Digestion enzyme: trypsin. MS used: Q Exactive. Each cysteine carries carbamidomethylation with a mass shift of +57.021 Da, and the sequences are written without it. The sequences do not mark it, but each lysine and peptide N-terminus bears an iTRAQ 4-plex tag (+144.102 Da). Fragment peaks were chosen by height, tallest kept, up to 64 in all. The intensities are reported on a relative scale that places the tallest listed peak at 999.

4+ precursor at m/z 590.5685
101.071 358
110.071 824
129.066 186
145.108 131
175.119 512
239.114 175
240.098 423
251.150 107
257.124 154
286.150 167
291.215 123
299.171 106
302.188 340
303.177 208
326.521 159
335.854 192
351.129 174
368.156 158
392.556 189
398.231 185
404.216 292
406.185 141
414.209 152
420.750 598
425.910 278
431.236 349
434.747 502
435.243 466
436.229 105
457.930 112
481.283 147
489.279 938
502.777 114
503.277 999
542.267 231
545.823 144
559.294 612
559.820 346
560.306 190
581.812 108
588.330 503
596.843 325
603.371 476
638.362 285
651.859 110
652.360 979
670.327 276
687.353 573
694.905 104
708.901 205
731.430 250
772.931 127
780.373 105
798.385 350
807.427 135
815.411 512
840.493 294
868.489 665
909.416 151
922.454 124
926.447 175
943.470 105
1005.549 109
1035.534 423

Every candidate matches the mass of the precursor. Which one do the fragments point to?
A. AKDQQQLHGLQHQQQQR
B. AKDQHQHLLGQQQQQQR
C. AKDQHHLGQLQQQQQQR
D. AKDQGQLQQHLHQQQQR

C, i.e. AKDQHHLGQLQQQQQQR. A count of matched b and y ions gives 8 for A, 14 for B, 22 for C and 8 for D.

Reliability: very strong
Interpreted peaks:
101.071: imm(Q)
110.071: imm(H)
145.108: intact tag
175.119: y1+
251.150: internal HL
257.124: internal QQ
286.150: y2-NH3+
299.171: internal LGQ
302.188: b3++
303.177: y2+
335.854: b6+++
392.556: b8+++
414.209: y3-NH3+
431.236: y3+
434.747: b5++
435.243: b9+++
436.229: internal HLGQ
503.277: b6++
542.267: y4-NH3+
559.294: y4+
559.820: b7++
588.330: b8++
603.371: b3+
652.360: b9++
670.327: y5-NH3+
687.353: y5+
708.901: b10++
731.430: b4+
772.931: b11++
798.385: y6-NH3+
815.411: y6+
840.493: a5+
868.489: b5+
926.447: y7-NH3+
943.470: y7+
1005.549: b6+